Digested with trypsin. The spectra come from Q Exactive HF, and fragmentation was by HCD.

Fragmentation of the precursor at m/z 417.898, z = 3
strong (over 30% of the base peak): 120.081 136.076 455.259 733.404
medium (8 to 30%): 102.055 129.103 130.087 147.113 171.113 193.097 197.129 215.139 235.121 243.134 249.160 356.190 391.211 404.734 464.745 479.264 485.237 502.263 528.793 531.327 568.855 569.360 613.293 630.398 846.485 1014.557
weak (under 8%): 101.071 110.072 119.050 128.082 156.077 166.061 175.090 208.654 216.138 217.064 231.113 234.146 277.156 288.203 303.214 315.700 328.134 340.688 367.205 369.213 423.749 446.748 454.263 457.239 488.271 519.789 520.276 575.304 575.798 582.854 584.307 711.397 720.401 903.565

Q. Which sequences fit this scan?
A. {"YLELCVDLRK": 0.99}

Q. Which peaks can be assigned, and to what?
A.
ion	m/z
immonium E	102.055
y1-18	129.103
y1-17	130.087
immonium Y	136.076
y1	147.113
y3^2+	208.654
a2	249.160
b2	277.156
y2	303.214
y5^2+	315.700
y6^2+	367.205
y7^2+	423.749
y8-18^2+	479.264
y8^2+	488.271
y4	531.327
y5	630.398
y6	733.404
y7	846.485

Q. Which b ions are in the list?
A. b2.

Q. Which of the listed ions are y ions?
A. y1, y2, y3, y4, y5, y6, y7 and y8.

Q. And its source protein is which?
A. Eukaryotic translation initiation factor 3 subunit A (Eif3a, P23116), residues 54 to 63.